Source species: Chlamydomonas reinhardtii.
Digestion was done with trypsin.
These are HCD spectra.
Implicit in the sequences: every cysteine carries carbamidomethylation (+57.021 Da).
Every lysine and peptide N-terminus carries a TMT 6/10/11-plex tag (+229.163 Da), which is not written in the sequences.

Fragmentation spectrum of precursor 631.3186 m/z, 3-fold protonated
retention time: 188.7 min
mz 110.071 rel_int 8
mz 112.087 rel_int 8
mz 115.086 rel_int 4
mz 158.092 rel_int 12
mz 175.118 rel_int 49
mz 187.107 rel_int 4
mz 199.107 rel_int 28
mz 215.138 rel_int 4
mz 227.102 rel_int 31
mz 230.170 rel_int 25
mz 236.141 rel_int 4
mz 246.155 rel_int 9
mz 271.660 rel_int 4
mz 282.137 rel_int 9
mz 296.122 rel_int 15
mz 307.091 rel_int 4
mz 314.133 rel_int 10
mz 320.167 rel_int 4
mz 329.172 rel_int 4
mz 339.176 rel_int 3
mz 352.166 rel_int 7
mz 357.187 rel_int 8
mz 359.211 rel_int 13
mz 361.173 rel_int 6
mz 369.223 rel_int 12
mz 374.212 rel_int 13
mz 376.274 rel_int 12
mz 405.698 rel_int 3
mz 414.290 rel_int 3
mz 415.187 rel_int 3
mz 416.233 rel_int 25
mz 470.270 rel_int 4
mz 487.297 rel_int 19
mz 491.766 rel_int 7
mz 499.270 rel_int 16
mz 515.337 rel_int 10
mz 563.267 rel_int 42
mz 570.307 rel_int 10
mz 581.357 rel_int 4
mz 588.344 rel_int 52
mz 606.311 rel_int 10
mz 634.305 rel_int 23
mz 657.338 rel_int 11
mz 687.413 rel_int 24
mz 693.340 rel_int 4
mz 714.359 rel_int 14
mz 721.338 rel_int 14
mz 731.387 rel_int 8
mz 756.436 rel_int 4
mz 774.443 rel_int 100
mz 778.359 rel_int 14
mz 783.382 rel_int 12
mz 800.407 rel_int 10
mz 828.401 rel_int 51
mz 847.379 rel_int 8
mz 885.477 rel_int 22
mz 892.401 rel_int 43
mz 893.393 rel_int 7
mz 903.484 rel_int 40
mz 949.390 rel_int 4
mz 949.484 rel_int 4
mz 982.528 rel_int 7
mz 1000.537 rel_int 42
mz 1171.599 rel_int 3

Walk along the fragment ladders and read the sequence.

With a charge of 3+, the precursor at m/z 631.3186 amounts to 1890.934 Da as a neutral molecule.

y ladder (C-terminus first), start = water + proton (19.018):
y1 175.118: +156.100 = R
y2 246.155: +71.037 = A
y3 374.212: +128.057 = Q
y4 487.297: +113.085 = L/I
y5 588.344: +101.047 = T
y6 687.413: +99.069 = V
y7 774.443: +87.030 = S
y8 903.484: +129.041 = E
y9 1000.537: +97.053 = P
y11 1171.599: +171.062 = a mass that would fit G + N
Interval from the last y ion to the full peptide (MH+): 720.34 = a gap that this step does not resolve

b-ion series, N-terminus onward, starting at 1.007 (a proton):
b1 359.211: +358.204 = E with the terminal +229.16
b2 416.233: +57.022 = G
b3 563.267: +147.034 = M(+15.99)
b4 634.305: +71.038 = A
b5 721.338: +87.033 = S
b6 778.359: +57.021 = G
b7 892.401: +114.042 = N

Result: EGM(+15.99)ASGNPESVTLQAR, 1890.931 Da (calculated). The ladders do not distinguish L from I.

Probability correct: 99%
Ions assigned: {"R-NH3 immonium": 112.087, "y1-NH3": 158.092, "y1": 175.118, "internal SV": 187.107, "internal PE-CO": 199.107, "internal TL": 215.138, "internal PE": 227.102, "intact tag": 230.170, "y2": 246.155, "internal PES-H2O": 296.122, "internal PES": 314.133, "y3-NH3": 357.187, "b1": 359.211, "y3": 374.212, "b2": 416.233, "y4-NH3": 470.270, "y4": 487.297, "y9-H2O²⁺": 491.766, "b3-CH4SO": 499.270, "b3": 563.267, "b4-CH4SO": 570.307, "y5": 588.344, "a4": 606.311, "b4": 634.305, "b5-CH4SO": 657.338, "y6": 687.413, "a5": 693.340, "b6-CH4SO": 714.359, "b5": 721.338, "y7-H2O": 756.436, "y7": 774.443, "b6": 778.359, "b7-CH4SO": 828.401, "y8-H2O": 885.477, "b7": 892.401, "y8": 903.484, "y9-H2O": 982.528, "y9": 1000.537, "y11": 1171.599}